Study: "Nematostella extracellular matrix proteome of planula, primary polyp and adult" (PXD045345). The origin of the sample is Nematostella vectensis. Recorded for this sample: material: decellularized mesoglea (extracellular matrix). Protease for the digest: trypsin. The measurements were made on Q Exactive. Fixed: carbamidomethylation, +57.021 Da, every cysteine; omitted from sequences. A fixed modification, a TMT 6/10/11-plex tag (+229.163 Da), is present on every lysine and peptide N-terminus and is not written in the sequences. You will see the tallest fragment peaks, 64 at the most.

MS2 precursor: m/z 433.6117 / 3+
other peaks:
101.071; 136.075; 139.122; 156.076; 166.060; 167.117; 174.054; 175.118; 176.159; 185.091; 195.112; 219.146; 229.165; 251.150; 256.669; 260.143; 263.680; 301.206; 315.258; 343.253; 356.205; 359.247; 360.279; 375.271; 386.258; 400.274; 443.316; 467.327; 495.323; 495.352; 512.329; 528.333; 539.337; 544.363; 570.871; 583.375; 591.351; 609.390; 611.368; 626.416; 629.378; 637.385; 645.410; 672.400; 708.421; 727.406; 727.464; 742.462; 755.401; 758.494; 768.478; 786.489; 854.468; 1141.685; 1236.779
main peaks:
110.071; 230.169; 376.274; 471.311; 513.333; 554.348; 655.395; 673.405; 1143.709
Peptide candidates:
- IQTTLHK, 99%
Modified residues: only the fixed ones | Elemental formula: C53[13C]8H105N13[15N]2O15 | Monoisotopic mass: 1297.8124 Da | Error: +0.7 ppm | Explained intensity: 75% | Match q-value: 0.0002 | Protein's organism: Nematostella vectensis | Order not fixed by the main ion series: none
Matched peaks:
  376.274 y1
  513.333 y2
  626.416 y3
  727.464 y4
  343.253 b1
  471.311 b2
  673.405 b4
  786.489 b5
  359.247 y1-17
  495.323 y2-18
  609.390 y3-17
  554.348 b3-18
  655.395 b4-18
  768.478 b5-18
  315.258 a1
  443.316 a2
  544.363 a3
  645.410 a4
  758.494 a5
  251.150 int. LH
  101.071 imm. Q
  110.071 imm. H
  230.169 whole tag